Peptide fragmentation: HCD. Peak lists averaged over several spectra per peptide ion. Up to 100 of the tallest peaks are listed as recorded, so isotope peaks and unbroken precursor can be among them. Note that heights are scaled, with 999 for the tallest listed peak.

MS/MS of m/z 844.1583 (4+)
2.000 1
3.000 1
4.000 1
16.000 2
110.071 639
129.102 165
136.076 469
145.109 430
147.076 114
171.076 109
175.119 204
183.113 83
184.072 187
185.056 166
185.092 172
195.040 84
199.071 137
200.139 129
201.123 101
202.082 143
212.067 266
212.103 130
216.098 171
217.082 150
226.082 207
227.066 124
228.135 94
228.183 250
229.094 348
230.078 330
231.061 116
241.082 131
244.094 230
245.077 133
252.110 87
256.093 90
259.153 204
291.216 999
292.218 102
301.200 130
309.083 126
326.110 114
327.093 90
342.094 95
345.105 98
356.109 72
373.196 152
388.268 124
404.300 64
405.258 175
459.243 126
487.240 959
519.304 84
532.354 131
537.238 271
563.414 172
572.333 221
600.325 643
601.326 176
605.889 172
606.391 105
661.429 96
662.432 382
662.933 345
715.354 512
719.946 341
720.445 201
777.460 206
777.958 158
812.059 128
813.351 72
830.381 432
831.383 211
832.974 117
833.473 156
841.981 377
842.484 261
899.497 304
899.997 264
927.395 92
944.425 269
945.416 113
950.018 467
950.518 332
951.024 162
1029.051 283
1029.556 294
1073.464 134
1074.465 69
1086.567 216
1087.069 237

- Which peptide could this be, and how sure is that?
  (itraq4)-NNNIDDNEEDGTTDEDDLFNNK(itraq4)K(itraq4)K(itraq4)
ID confidence: 99%
Lower-ranked matches: none close

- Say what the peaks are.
  291.216: y1 | 487.240: b3 | 600.325: b4 | 715.354: b5 | 950.018: y12++ | 830.381: b6 | 145.109: whole tag | 662.432: y7++ | 841.981: y10++ | 229.094: internal-NN | 662.933: y7++ isotope | 719.946: y8++ | 950.518: y12++ isotope | 230.078: internal-DN | 899.497: y11++ | 1029.556: y14++ isotope | 1029.051: y14++ | 944.425: b7 | 899.997: y11++ isotope | 842.484: y10++ isotope | 1087.069: y15++ isotope | 244.094: internal-NE | 572.333: a4 | 1086.567: y15++ | 831.383: b6 isotope | 226.082: internal-NE-H2O | 777.460: y9++ | 259.153: b1 | 720.445: y8++ isotope | 601.326: b4 isotope | 605.889: y6++ | 563.414: y2 | 216.098: internal-NE-CO | 951.024: y12++ 2nd isotope | 777.958: y9++ isotope | 833.473: y10-NH3++ | 373.196: b2 | 217.082: internal-TD | 202.082: internal-DN-CO | 199.071: internal-TD-H2O | 1073.464: b8 | 245.077: internal-ED | 532.354: y5++ | 200.139: internal-NI-CO | 459.243: a3 | 227.066: internal-ED-H2O | 832.974: y10-H2O++ | 231.061: internal-DD | 945.416: b7 isotope | 606.391: y6++ isotope | 292.218: y1 isotope | 345.105: internal-DDN | 228.135: internal-NI | 927.395: b7-NH3 | 813.351: b6-NH3 | 1074.465: b8 isotope

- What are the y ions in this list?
  y1, y2, y5, y6, y7, y8, y9, y10, y11, y12, y14 and y15.

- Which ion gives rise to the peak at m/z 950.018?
  The m/z 950.018 peak is y12++, meaning the last 12 residues (TDEDDLFNNKKK), charge 2+.

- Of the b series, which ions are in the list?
  b1, b2, b3, b4, b5, b6, b7 and b8.